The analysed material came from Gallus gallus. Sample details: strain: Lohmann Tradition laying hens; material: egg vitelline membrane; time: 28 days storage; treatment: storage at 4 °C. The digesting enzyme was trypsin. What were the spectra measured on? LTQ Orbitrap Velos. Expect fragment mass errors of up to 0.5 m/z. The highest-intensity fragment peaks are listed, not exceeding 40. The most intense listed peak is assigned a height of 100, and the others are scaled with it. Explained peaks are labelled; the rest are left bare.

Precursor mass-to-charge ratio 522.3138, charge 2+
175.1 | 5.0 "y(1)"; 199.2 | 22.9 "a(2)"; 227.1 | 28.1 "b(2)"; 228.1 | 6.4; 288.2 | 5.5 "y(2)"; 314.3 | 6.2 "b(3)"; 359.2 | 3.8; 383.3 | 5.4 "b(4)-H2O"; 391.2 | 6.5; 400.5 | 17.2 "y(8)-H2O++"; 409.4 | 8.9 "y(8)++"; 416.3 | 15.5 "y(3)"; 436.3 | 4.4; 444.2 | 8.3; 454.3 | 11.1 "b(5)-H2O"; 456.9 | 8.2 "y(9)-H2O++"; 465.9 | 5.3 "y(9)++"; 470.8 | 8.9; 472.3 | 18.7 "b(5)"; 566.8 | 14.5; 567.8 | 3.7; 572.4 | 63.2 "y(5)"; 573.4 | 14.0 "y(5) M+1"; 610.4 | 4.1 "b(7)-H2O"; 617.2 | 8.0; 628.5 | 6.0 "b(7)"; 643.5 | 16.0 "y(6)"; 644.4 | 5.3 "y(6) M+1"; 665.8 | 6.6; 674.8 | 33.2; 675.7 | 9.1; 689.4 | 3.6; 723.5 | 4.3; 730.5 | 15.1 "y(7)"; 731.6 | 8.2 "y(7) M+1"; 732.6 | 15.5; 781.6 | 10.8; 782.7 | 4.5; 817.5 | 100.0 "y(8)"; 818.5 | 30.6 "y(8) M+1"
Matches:
1. ILSSAGVQIR 0.99
PTMs: none
Molecular formula: C45H82N14O14
Monoisotopic mass: 1042.6135 Da
Precursor mass error: -0.4 ppm
Share of listed intensity explained: 73%
Backbone bonds with an ion: 8 of 9
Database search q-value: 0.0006
Protein's organism: Gallus gallus
Observed mass: 1042.613 Da
Residues the ladder does not order: G6-V7